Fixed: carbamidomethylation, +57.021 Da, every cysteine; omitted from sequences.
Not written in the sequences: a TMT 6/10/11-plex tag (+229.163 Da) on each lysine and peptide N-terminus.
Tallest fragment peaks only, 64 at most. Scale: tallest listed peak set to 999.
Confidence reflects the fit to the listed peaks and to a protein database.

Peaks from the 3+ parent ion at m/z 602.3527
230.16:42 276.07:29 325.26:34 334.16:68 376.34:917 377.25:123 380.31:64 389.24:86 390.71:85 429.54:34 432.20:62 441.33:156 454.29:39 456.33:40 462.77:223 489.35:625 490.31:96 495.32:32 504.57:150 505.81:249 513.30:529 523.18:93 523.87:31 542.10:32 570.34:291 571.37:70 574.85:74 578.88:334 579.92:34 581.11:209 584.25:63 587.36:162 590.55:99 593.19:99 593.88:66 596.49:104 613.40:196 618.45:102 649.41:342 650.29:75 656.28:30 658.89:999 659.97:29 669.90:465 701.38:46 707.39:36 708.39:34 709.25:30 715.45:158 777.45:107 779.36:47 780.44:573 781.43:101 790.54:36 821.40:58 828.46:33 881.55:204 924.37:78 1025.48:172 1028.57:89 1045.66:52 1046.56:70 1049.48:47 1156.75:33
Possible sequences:
1) IINPITM[+15.9949]QCIK (prob. 99%)
Modifications: oxidation on M7; Calculated monoisotopic mass: 1804.0356 Da; Bond coverage: 8 of 10; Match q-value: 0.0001; From protein: Polycomb protein EED (EED, O75530); Protein positions: 174-184; Observed mass: 1804.036 Da
Explained peaks: y1 (376.34), y1 13C (377.25), y4++ (389.24), b5++ (390.71), b6++ (441.33), b2 (456.33), y5++ (462.77), y2 (489.35), y2 13C (490.31), b7-H2O++ (505.81), y6++ (513.30), b3 (570.34), b3 13C (571.37), b8++ (578.88), precursor-H2O+++ (596.49), y8++ (618.45), y3 (649.41), y3 13C (650.29), b9++ (658.89), b10++ (715.45), y4 (777.45), b5 (780.44), b5 13C (781.43), b6 (881.55), y5 (924.37), y6 (1025.48), b7 (1028.57), b8 (1156.75)

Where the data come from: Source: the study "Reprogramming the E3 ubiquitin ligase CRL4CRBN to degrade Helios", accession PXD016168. The origin of the sample is Homo sapiens. Recorded for this sample: run type: fraction series; strain: Jurkat; material: cells; health: T-cell acute lymphoblastic leukemia cell line; time: 4 hours; tmt channels: vehicle (DMSO) x3, ALV1 1 µM, ALV2 1 µM; fraction: 6. The proteins had been digested by trypsin. The mass spectrometer used was Orbitrap Fusion Lumos, with CID as the fragmentation method. Fragment tolerance: 0.5 m/z.